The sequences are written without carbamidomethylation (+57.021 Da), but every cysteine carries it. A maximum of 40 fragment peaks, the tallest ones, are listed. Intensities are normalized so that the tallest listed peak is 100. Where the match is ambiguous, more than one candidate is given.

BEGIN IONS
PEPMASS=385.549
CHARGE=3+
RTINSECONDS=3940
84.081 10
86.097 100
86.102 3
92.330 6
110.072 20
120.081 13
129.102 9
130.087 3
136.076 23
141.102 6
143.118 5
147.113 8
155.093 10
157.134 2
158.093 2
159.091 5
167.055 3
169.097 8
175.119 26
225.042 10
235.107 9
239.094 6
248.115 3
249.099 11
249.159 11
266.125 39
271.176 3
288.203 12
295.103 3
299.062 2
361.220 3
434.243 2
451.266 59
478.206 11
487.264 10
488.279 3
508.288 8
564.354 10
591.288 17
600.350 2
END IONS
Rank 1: HQPDLIYLR
Posterior probability: 99%
Alternatives: none close
Theoretical neutral mass: 1153.6244 Da
Intensity explained: 68%
Taxon: Mus musculus
Precursor neutral mass: 1153.625 Da
Order not shown by the fragments: H1-Q2, P3-D4
Fragment ions:
86.097 → imm L/I
110.072 → imm H
136.076 → imm Y
158.093 → y1-NH3
175.119 → y1
248.115 → b2-H2O
249.099 → b2-NH3
266.125 → b2
271.176 → y2-NH3
288.203 → y2
434.243 → y3-NH3
451.266 → y3
478.206 → b4
564.354 → y4
591.288 → b5

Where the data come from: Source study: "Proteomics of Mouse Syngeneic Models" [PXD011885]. Source organism: Mus musculus. Sample details: strain: 4T1; tumor type: breast cancer; extract: membrane-enriched fraction. Proteins were cut into peptides with trypsin. Instrument and fragmentation method: Q Exactive, HCD.